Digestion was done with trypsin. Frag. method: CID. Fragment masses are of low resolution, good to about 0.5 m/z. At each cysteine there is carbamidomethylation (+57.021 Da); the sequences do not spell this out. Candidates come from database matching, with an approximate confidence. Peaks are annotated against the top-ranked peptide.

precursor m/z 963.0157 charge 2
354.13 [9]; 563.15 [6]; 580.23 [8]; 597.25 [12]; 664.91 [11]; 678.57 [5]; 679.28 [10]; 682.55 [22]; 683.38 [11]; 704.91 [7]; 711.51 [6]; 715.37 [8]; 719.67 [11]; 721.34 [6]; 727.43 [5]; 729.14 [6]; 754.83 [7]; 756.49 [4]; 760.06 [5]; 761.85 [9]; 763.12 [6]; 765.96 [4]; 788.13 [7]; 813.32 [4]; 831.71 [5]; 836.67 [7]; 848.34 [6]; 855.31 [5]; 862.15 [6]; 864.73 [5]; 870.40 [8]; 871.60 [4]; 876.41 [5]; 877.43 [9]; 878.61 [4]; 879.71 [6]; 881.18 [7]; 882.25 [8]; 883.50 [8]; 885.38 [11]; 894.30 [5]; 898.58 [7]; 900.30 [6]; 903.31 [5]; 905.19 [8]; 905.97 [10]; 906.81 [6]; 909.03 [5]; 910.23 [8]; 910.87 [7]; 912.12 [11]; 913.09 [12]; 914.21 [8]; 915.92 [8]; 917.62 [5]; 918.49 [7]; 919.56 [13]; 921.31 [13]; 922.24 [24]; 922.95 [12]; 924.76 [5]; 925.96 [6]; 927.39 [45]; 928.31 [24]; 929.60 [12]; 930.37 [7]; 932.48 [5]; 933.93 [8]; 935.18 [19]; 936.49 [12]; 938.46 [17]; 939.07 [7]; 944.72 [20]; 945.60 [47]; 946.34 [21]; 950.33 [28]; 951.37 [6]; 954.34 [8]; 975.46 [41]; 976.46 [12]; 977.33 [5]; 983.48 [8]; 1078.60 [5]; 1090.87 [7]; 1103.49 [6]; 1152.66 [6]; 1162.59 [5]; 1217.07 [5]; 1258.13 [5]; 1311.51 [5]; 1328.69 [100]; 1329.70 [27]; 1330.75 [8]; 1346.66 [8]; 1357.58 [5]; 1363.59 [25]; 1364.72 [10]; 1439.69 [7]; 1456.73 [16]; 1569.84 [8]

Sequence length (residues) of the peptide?
It contains 17 residues.

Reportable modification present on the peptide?
The answer is no.

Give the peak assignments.
679.28 is y5+, 975.46 is y8+ +PAQ, 1103.49 is y9+ +Q, 1328.69 is y11+ +PQ, 664.91 is y11++, 1456.73 is y12+ +Q, 1569.84 is y13+ +I, 870.40 is y15++ +GI, 597.25 is b6+, 950.33 is b9+ +PQQ, 1439.69 is y12-NH3+, 580.23 is b6-NH3+, 932.48 is b9-H2O+, 951.37 is b9+ 13C, 976.46 is y8+ 13C, 1329.70 is y11+ 13C

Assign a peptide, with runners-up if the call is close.
GQGIIQPQQPAQYEVIR (firm, 99%)

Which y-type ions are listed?
y5, y8, y9, y11, y12, y13 and y15.

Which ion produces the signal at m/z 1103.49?
It is y9+ at m/z 1103.49: the last 9 residues (QPAQYEVIR), charge 1+.

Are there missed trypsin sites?
There are none.

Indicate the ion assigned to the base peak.
You are looking at y11+ at m/z 1328.69, which corresponds to the last 11 residues (PQQPAQYEVIR), charge 1+.